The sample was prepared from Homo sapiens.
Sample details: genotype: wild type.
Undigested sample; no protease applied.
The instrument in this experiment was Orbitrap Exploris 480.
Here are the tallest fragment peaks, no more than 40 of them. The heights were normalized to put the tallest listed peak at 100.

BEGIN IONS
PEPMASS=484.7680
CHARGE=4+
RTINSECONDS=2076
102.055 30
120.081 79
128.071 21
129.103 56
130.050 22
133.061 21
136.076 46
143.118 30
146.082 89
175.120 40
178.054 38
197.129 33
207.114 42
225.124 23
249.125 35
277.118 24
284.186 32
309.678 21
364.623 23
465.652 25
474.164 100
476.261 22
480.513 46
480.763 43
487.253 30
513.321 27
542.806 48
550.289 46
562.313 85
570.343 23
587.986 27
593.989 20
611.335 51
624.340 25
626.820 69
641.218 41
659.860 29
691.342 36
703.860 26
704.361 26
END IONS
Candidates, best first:
1. SFRARAYGFRGPGPQLR | probable
Mods: none; Formula: C87H134N30O21; Monoisotopic mass: 1935.0340 Da; Backbone bonds with an ion: 7 of 16; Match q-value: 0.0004; Taxon: Homo sapiens; Measured neutral mass: 1935.043 Da; Order taken from the database: S1-R5, G8-P12, P14-Q15
Peak assignments: F immonium at 120.081, Y immonium at 136.076, y1 at 175.120, a2 at 207.114, b5++ at 309.678, precursor-NH3++++ at 480.513, precursor-NH3++++ 13C at 480.763, y4 at 513.321, y10++ at 542.806, b15+++ at 550.289, y5 at 570.343, b16+++ at 587.986, y11++ at 624.340, b11-NH3++ at 626.820, y12++ at 659.860, b13-NH3++ at 703.860, b13-NH3++ 13C at 704.361